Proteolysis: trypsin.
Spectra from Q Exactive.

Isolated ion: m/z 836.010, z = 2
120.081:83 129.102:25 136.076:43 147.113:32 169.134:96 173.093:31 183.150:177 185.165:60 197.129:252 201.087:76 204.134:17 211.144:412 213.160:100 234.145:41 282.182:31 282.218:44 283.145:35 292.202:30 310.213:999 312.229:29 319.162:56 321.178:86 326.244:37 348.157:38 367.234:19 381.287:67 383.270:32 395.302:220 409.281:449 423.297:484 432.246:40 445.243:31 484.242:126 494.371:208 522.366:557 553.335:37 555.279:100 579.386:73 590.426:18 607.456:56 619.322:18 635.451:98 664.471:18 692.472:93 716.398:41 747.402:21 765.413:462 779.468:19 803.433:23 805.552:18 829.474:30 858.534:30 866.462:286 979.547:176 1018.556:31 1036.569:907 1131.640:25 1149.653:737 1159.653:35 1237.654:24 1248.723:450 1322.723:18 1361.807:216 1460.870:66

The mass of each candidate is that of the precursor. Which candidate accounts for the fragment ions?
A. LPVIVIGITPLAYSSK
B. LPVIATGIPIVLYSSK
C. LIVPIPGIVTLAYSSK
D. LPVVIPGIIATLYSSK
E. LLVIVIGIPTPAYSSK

Option A: LPVIVIGITPLAYSSK.

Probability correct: 0.99
Assignments:
y1-H2O 129.10
imm(Y) 136.08
y1 147.11
internal-PV-CO 169.13
a2 183.15
internal-VI-CO 185.17
internal-PV 197.13
b2 211.14
internal-VI 213.16
y2 234.15
internal-PLA 282.18
a3 282.22
b3-H2O 292.20
b3 310.21
internal-VIV 312.23
y3 321.18
internal-IVI 326.24
internal-IVIG 383.27
a4 395.30
internal-PVIV 409.28
b4 423.30
internal-PLAY 445.24
y4 484.24
a5 494.37
b5 522.37
y5 555.28
internal-PVIVIG 579.39
a6 607.46
b6 635.45
a7 664.47
b7 692.47
y7-H2O 747.40
y7 765.41
y15(2+) 779.47
b8 805.55
y8 866.46
y9 979.55
y10-H2O 1018.56
y10 1036.57
y11-H2O 1131.64
y11 1149.65
y12 1248.72
y13 1361.81
y14 1460.87